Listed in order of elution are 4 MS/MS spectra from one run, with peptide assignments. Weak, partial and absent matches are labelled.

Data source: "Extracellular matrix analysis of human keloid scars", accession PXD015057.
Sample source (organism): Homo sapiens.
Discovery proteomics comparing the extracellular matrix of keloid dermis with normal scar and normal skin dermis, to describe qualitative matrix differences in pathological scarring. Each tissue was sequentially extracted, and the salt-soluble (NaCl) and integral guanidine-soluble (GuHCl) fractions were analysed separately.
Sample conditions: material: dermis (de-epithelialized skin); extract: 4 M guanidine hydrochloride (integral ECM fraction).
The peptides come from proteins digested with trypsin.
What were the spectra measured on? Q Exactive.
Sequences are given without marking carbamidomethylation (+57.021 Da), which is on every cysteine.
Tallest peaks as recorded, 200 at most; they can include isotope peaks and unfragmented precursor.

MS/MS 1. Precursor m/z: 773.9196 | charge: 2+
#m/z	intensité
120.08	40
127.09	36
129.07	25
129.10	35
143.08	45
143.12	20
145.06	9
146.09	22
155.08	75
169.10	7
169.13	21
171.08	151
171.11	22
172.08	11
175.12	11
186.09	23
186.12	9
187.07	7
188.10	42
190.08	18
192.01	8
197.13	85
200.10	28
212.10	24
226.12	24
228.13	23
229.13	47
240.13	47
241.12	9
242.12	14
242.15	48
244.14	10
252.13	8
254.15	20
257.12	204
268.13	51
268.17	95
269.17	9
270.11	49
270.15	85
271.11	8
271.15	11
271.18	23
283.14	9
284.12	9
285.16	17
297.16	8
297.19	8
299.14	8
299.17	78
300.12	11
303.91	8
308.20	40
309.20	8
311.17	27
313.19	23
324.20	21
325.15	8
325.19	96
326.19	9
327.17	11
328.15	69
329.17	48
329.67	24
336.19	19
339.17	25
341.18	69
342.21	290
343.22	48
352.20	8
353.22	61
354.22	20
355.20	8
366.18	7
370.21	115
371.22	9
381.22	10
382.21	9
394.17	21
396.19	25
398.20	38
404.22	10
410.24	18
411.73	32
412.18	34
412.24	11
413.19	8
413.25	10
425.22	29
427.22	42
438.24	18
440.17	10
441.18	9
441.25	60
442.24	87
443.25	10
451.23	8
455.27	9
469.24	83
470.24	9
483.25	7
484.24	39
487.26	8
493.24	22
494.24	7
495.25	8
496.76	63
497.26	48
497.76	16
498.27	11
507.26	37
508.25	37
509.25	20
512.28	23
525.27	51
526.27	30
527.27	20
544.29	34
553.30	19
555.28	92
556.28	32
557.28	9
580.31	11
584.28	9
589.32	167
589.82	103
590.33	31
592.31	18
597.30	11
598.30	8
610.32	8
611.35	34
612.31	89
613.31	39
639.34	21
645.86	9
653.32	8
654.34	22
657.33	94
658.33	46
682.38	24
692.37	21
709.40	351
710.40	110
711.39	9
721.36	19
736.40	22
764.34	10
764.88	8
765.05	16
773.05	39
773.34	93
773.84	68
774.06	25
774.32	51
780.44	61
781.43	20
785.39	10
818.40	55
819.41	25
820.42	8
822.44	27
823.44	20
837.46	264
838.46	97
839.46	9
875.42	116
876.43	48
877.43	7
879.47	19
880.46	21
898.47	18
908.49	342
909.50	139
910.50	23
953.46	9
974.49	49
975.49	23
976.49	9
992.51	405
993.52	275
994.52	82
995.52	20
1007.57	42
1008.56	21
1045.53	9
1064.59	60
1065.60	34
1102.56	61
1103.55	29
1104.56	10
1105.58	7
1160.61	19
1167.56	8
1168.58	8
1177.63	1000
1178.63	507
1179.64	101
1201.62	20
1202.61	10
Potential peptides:
* GAAGLP[Oxidation]GVAGAPGLP[Oxidation]GPR, probability 70%
Fragment ions: y1 at 175.12, y4 at 442.24, y7 at 709.40, y8 at 780.44, y9 at 837.46, y10 at 908.49, y11 at 1007.57, y12 at 1064.59, y13 at 1177.63, y13(2+) at 589.32, y14(2+) at 645.86, b2 at 129.07, b3 at 200.10, b4 at 257.12, b5 at 370.21, b6 at 483.25, b8 at 639.34, b13 at 992.51, y4-NH3 at 425.22, y13-NH3 at 1160.61, b5-H2O at 352.20, b9-H2O at 692.37, a4 at 229.13, a5 at 342.21, a8 at 611.35, internal PG-CO at 127.09, internal AA at 143.08, internal GL-CO at 143.12, internal PG at 155.08, internal AP at 169.10, internal P[Oxidation]G at 171.08, internal GL at 171.11, internal GAP at 226.12, internal GVA at 228.13, internal AGL at 242.15, internal P[Oxidation]GP at 268.13, internal PGL at 268.17, internal P[Oxidation]GV at 270.15, internal GAPG at 283.14, internal GVAG at 285.16, internal AGAP at 297.16, internal VAGA at 299.17, internal AAGL at 313.19, internal GLP[Oxidation]G at 341.18, internal PGLP[Oxidation] at 381.22, internal P[Oxidation]GVAG at 398.20, internal P[Oxidation]GVAGA at 469.24, internal P[Oxidation]G iso1 at 172.08, internal PGL iso1 at 269.17, internal P[Oxidation]GV iso1 at 271.15, a5 iso1 at 343.22, b5 iso1 at 371.22, y4 iso1 at 443.25, internal P[Oxidation]GVAGA iso1 at 470.24, y13(2+) iso1 at 589.82, y13(2+) iso2 at 590.33, y7 iso1 at 710.40, y9 iso1 at 838.46, y9 iso2 at 839.46, y10 iso1 at 909.50, y10 iso2 at 910.50, b13 iso1 at 993.52, b13 iso2 at 994.52, b13 iso3 at 995.52, y11 iso1 at 1008.56, y13 iso1 at 1178.63, y13 iso2 at 1179.64

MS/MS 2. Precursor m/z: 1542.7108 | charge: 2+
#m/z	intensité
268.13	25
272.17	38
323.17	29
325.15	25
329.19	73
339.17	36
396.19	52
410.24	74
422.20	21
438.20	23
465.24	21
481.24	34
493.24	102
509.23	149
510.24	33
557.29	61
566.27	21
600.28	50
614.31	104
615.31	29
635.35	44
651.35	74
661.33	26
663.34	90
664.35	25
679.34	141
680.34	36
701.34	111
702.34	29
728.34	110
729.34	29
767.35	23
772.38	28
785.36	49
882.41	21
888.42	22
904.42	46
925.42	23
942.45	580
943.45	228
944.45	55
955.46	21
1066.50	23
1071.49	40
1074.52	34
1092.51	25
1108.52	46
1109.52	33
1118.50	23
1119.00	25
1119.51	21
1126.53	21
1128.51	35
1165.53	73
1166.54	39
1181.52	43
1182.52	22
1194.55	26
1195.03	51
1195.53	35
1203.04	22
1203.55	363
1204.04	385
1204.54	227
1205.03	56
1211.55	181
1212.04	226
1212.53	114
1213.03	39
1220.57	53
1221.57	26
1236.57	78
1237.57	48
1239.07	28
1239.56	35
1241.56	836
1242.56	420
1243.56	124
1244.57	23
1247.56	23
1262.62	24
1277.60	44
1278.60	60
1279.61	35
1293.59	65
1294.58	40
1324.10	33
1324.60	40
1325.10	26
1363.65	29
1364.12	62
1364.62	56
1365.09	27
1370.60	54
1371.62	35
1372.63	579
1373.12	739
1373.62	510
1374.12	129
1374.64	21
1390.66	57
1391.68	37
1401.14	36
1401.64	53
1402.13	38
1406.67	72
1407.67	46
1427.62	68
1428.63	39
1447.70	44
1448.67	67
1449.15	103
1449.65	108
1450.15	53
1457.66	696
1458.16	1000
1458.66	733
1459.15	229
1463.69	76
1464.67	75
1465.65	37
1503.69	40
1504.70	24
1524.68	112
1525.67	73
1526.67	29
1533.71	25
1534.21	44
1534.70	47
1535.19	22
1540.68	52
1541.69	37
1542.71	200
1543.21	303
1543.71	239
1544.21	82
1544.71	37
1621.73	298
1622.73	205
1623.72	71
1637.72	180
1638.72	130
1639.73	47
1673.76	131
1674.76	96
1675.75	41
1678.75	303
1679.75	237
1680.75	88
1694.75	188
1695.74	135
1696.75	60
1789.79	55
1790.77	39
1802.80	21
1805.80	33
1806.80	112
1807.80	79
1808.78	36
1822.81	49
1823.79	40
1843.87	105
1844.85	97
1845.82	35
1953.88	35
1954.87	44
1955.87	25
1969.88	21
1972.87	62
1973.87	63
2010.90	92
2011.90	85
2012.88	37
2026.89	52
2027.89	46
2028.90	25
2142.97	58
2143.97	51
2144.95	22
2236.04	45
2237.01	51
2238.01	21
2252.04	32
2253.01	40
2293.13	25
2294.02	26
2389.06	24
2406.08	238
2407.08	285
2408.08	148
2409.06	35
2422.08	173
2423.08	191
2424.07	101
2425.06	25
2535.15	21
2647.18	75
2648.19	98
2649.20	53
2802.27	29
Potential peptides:
* GLP[Oxidation]GPP[Oxidation]GAP[Oxidation]GPQGFQGPPGEP[Oxidation]GEP[Oxidation]GASGPMGPR, probability 75%
Fragment ions: y2 at 272.17, y3 at 329.19, y5 at 557.29, y6 at 614.31, y7 at 701.34, y8 at 772.38, y10 at 942.45, y11 at 1071.49, y12 at 1128.51, y13 at 1241.56, y14 at 1370.60, y15 at 1427.62, y16 at 1524.68, y17 at 1621.73, y18 at 1678.75, y19 at 1806.80, y20 at 1953.88, y21 at 2010.90, y23 at 2236.04, y23(2+) at 1118.50, y25 at 2406.08, y25(2+) at 1203.55, y26(2+) at 1239.07, y28 at 2647.18, y28(2+) at 1324.10, y29(2+) at 1372.63, y30(2+) at 1401.14, y31(2+) at 1457.66, b8 at 679.34, b12 at 1074.52, b14 at 1278.60, b15 at 1406.67, b16 at 1463.69, b20 at 1843.87, b23 at 2142.97, y10-NH3 at 925.42, y19-NH3 at 1789.79, y25-NH3 at 2389.06, y25-H2O(2+) at 1194.55, y25-NH3(2+) at 1195.03, y29-NH3(2+) at 1364.12, y31-H2O(2+) at 1448.67, y31-NH3(2+) at 1449.15, b4-H2O at 323.17, b8-H2O at 661.33, a8 at 651.35, precursor-H2O(2+) at 1533.71, precursor(2+) at 1542.71, internal P[Oxidation]GP at 268.13, internal GPP[Oxidation]G at 325.15, internal PP[Oxidation]GA at 339.17, internal P[Oxidation]GPQ at 396.19, internal P[Oxidation]GPP[Oxidation]G at 438.20, internal P[Oxidation]GPP[Oxidation]GA at 509.23, internal P[Oxidation]GPQGF at 600.28, internal P[Oxidation]GPP[Oxidation]GA iso1 at 510.24, y6 iso1 at 615.31, b8 iso1 at 680.34, y7 iso1 at 702.34, y10 iso1 at 943.45, y10 iso2 at 944.45, y23(2+) iso1 at 1119.00, y23(2+) iso2 at 1119.51, y25-NH3(2+) iso1 at 1195.53, y25(2+) iso1 at 1204.04, y25(2+) iso2 at 1204.54, y26(2+) iso1 at 1239.56, y13 iso1 at 1242.56, y13 iso2 at 1243.56, b14 iso1 at 1279.61, y28(2+) iso1 at 1324.60, y28(2+) iso2 at 1325.10, y29-NH3(2+) iso1 at 1364.62, y29(2+) iso1 at 1373.12, y29(2+) iso2 at 1373.62, y29(2+) iso3 at 1374.12, y30(2+) iso1 at 1401.64, y30(2+) iso2 at 1402.13, b15 iso1 at 1407.67, y15 iso1 at 1428.63, y31-NH3(2+) iso1 at 1449.65, y31-NH3(2+) iso2 at 1450.15, y31(2+) iso1 at 1458.16, y31(2+) iso2 at 1458.66, y31(2+) iso3 at 1459.15, y16 iso1 at 1525.67, y16 iso2 at 1526.67, precursor-H2O(2+) iso1 at 1534.21, precursor-H2O(2+) iso2 at 1534.70, precursor-H2O(2+) iso3 at 1535.19, precursor(2+) iso1 at 1543.21, precursor(2+) iso2 at 1543.71, precursor(2+) iso3 at 1544.21, y17 iso1 at 1622.73, y17 iso2 at 1623.72, y18 iso1 at 1679.75, y18 iso2 at 1680.75, y19 iso1 at 1807.80, y20 iso1 at 1954.87, y20 iso2 at 1955.87, y21 iso1 at 2011.90, b23 iso1 at 2143.97, y25 iso1 at 2407.08, y25 iso2 at 2408.08, y28 iso1 at 2648.19, y28 iso2 at 2649.20

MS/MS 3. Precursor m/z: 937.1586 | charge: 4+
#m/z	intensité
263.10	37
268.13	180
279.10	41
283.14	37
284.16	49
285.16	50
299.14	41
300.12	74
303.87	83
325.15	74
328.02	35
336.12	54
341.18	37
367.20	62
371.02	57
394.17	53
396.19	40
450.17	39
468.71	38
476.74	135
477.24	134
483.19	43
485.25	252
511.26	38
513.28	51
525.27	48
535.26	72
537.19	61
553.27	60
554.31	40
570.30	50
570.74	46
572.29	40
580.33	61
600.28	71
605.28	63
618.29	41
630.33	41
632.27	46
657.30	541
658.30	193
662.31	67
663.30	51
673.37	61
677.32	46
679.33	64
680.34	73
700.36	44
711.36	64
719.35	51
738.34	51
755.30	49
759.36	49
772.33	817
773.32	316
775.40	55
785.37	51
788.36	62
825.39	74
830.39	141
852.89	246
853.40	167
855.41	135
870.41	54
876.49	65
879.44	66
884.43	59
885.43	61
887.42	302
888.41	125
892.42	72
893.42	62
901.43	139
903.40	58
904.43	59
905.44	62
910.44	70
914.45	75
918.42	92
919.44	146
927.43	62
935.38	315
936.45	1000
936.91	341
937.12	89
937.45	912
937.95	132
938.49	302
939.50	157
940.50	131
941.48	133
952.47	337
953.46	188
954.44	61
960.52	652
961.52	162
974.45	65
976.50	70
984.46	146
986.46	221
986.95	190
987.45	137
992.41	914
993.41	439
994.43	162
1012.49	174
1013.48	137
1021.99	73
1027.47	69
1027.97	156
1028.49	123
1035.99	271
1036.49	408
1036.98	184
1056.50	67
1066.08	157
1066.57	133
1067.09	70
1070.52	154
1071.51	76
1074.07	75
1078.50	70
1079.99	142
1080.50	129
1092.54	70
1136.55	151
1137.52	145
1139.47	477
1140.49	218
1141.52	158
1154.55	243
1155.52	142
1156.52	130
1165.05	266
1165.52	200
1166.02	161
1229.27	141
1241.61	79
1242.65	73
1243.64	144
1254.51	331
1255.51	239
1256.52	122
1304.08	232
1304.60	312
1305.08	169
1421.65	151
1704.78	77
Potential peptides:
* GPQGHQGPAGPP[Oxidation]GPP[Oxidation]GP[Oxidation]P[Oxidation]GP[Oxidation]PGVSGGGYDFGYDGDFYR, probability 35%
* GPQGHQGPAGPP[Oxidation]GP[Oxidation]PGP[Oxidation]P[Oxidation]GPP[Oxidation]GVSGGGYDFGYDGDFYR, probability 35%
Same sequence; the site is what is uncertain.
Fragment ions, taking the likeliest candidate: y3 at 485.25, y4 at 600.28, y5 at 657.30, y6 at 772.33, y7 at 935.38, y8 at 992.41, y9 at 1139.47, y10 at 1254.51, b3 at 283.14, b6 at 605.28, b7 at 662.31, b8 at 759.36, b9 at 830.39, b10 at 887.42, b11 at 984.46, b13 at 1154.55, b16 at 1421.65, b19 at 1704.78, b19(2+) at 852.89, b22(2+) at 986.46, b23(2+) at 1035.99, b27(2+) at 1165.05, b29(2+) at 1304.08, y6-NH3 at 755.30, b13-NH3 at 1137.52, b23-NH3(2+) at 1027.47, b24-H2O(2+) at 1070.52, internal DF at 263.10, internal GPP[Oxidation] at 268.13, internal YD at 279.10, internal GPP[Oxidation]G at 325.15, internal GYD at 336.12, internal PGVS at 341.18, internal P[Oxidation]PGV at 367.20, internal GYDF at 483.19, y5 iso1 at 658.30, y6 iso1 at 773.32, y8 iso1 at 993.41, b23-NH3(2+) iso1 at 1027.97, b23(2+) iso1 at 1036.49, b23(2+) iso2 at 1036.98, y10 iso1 at 1255.51, y10 iso2 at 1256.52

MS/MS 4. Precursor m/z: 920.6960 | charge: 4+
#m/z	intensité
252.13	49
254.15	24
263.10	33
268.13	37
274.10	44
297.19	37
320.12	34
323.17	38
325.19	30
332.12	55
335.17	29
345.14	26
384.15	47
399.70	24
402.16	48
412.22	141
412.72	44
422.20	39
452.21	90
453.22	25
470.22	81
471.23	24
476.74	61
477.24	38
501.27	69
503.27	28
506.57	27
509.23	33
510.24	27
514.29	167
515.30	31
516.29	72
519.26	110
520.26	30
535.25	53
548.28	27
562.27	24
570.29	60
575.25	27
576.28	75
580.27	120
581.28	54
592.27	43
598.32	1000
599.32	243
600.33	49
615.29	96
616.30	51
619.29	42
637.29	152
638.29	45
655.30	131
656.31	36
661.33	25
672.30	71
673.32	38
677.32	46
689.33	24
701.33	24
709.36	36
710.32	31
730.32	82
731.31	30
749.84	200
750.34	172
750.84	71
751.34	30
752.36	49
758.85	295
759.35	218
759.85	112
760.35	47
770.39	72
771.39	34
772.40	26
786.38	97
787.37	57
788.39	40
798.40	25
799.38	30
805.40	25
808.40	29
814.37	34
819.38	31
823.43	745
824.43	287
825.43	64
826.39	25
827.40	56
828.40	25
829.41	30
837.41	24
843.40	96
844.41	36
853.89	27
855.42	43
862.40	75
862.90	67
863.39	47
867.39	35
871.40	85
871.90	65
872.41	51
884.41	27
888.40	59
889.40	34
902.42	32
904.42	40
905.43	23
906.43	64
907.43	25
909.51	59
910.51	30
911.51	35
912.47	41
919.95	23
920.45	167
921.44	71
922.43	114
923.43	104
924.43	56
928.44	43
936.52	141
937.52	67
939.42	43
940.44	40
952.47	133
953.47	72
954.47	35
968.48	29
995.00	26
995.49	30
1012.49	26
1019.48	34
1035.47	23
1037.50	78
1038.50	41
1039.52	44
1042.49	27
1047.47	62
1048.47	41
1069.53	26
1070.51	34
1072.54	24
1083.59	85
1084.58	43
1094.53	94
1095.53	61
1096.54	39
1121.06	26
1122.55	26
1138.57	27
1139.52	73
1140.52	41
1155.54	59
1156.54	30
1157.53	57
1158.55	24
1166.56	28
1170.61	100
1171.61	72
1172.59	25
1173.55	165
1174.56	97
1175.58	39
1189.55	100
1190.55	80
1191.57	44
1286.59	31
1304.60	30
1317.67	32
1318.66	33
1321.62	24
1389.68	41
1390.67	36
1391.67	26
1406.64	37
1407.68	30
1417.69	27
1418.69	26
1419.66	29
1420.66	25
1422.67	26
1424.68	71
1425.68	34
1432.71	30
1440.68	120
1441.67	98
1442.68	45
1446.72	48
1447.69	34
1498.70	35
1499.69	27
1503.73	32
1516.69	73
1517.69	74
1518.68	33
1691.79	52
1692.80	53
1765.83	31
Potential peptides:
* TGDAGPVGPP[Oxidation]GPPGPPGPP[Oxidation]GPPSAGFDFSFLPQPPQEK, probability 25%
* TGDAGPVGPP[Oxidation]GPPGPP[Oxidation]GPPGPPSAGFDFSFLPQPPQEK, probability 10%
Same sequence; the site is what is uncertain.
Fragment ions, taking the likeliest candidate: y4 at 501.27, y5 at 598.32, y7 at 823.43, y7(2+) at 412.22, y8 at 936.52, y9 at 1083.59, y10 at 1170.61, y12 at 1432.71, y18(2+) at 995.00, b3 at 274.10, b4 at 345.14, b5 at 402.16, b8 at 655.30, b9 at 752.36, b11 at 922.43, b12 at 1019.48, b14 at 1173.55, b17 at 1424.68, b20 at 1691.79, y6-NH3 at 709.36, b5-H2O at 384.15, b7-H2O at 580.27, b8-H2O at 637.29, b11-H2O at 904.42, b14-H2O at 1155.54, b18-H2O at 1503.73, internal GPP at 252.13, internal GPV at 254.15, internal FD at 263.10, internal GPP[Oxidation] at 268.13, internal GFD at 320.12, internal PQP at 323.17, internal AGPV at 325.19, internal P[Oxidation]GPPG at 422.20, internal PPQE at 452.21, internal PP[Oxidation]GPPG at 519.26, internal PQPPQE at 677.32, y7(2+) iso1 at 412.72, internal PPQE iso1 at 453.22, internal PP[Oxidation]GPPG iso1 at 520.26, b7-H2O iso1 at 581.28, y5 iso1 at 599.32, y5 iso2 at 600.33, b8-H2O iso1 at 638.29, b8 iso1 at 656.31, y7 iso1 at 824.43, y7 iso2 at 825.43, b11 iso1 at 923.43, b11 iso2 at 924.43, y8 iso1 at 937.52, y18(2+) iso1 at 995.49, y9 iso1 at 1084.58, b14-H2O iso1 at 1156.54, y10 iso1 at 1171.61, b14 iso1 at 1174.56, b17 iso1 at 1425.68, b20 iso1 at 1692.80